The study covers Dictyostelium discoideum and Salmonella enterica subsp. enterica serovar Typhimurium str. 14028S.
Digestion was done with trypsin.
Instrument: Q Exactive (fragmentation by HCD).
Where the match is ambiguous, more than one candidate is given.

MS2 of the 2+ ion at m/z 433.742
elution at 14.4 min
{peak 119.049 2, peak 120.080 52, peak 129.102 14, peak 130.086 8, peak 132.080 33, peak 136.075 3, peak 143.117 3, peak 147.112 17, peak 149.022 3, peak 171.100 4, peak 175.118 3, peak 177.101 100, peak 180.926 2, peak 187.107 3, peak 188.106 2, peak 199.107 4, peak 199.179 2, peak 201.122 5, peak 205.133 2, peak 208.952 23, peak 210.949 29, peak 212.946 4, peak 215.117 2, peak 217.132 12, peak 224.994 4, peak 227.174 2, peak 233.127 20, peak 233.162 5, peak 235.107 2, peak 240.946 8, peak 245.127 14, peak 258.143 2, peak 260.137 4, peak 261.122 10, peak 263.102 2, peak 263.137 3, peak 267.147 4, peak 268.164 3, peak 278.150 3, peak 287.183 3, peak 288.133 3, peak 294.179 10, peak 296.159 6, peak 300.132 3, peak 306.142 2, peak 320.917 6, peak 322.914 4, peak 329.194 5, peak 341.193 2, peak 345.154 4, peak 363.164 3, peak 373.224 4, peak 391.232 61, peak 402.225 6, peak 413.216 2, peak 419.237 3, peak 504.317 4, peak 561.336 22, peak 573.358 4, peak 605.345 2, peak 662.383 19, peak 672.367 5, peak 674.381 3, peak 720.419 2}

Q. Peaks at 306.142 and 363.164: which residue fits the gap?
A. The gap comes to 57.022. The residue that fits is glycine (G), residue mass 57.021.

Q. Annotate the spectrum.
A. 147.112 -> y1 +K | 294.179 -> y2 +F | 391.232 -> y3 +P | 504.317 -> y4 +L | 561.336 -> y5 +G | 662.383 -> y6 +T | 306.142 -> b2 +(cam)-FT | 363.164 -> b3 +G | 129.102 -> y1-H2O | 130.086 -> y1-NH3 | 373.224 -> y3-H2O | 288.133 -> b2-H2O | 345.154 -> b3-H2O | 177.101 -> a1 | 278.150 -> a2 | 217.132 -> int(PF-CO) | 245.127 -> int(PF) | 268.164 -> int(GLP) | 120.080 -> immonium F

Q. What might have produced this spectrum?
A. (cam)-FTGLPFK (very likely, 85%)

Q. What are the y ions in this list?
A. y1, y2, y3, y4, y5 and y6.

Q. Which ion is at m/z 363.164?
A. The annotation at m/z 363.164 is b3, which stands for the first 3 residues (FTG), charge 1+.

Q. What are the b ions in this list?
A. b2 and b3.